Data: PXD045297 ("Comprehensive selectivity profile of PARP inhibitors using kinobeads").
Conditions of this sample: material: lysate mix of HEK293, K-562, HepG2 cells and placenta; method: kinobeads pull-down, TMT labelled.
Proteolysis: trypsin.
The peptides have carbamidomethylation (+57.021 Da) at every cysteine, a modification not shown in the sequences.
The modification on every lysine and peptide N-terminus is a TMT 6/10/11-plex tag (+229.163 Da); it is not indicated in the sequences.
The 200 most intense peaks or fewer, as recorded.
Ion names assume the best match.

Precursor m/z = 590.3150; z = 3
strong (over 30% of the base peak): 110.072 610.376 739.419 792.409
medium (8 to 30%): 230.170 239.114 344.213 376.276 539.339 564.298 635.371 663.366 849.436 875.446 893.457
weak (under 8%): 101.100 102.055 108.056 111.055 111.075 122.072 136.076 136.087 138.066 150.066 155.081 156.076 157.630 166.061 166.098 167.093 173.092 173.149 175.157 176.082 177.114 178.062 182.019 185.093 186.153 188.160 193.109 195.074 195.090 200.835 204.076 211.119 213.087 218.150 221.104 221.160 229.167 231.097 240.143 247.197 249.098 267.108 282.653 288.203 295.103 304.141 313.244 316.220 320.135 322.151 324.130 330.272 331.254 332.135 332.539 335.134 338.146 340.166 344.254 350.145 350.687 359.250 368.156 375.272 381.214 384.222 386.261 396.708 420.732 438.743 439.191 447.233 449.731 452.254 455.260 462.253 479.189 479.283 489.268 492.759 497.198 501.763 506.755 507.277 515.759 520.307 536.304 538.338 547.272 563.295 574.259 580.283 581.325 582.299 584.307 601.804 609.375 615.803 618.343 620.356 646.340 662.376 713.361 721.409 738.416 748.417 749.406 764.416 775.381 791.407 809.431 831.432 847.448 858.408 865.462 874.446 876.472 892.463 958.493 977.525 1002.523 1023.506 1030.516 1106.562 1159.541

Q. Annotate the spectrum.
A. 102.06 imm(E) | 110.07 imm(H) | 111.08 imm(H) isotope | 136.08 imm(Y) | 211.12 int(TH-CO) | 213.09 int(ET-H2O) | 221.10 int(TH-H2O) | 230.17 whole tag | 231.10 int(ET) | 239.11 int(TH) | 249.10 int(HE-H2O) | 267.11 int(HE) | 316.22 a1 | 320.14 int(HEA-H2O) | 338.15 int(HEA) | 344.21 b1 | 350.15 int(ETH-H2O) | 359.25 y1-NH3 | 368.16 int(ETH) | 376.28 y1 | 438.74 y5++ | 439.19 int(THEA) | 479.28 a2 | 489.27 y6++ | 497.20 int(ETHE) | 506.76 b7-H2O++ | 507.28 b2 | 515.76 b7++ | 536.30 a3 | 539.34 y2 | 547.27 b3-NH3 | 564.30 b3 | 580.28 b8++ | 584.31 precursor-H2O+++ | 610.38 y3 | 615.80 b9++ | 635.37 a4 | 646.34 b4-NH3 | 663.37 b4 | 713.36 y10++ | 721.41 y4-H2O | 739.42 y4 | 764.42 a5 | 775.38 b5-NH3 | 792.41 b5 | 865.46 a6 | 875.45 b6-H2O | 876.47 y5 | 893.46 b6 | 977.53 y6 | 1002.52 a7 | 1030.52 b7 | 1106.56 y7

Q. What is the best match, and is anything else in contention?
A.
#1 NYGVETHEAYK [high, 99%]

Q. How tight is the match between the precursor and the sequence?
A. The calculated value is m/z 590.3139, and the resulting error is +1.9 ppm.

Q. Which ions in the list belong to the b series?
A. b1, b2, b3, b4, b5, b6, b7, b8 and b9.

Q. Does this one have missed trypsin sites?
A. No, none.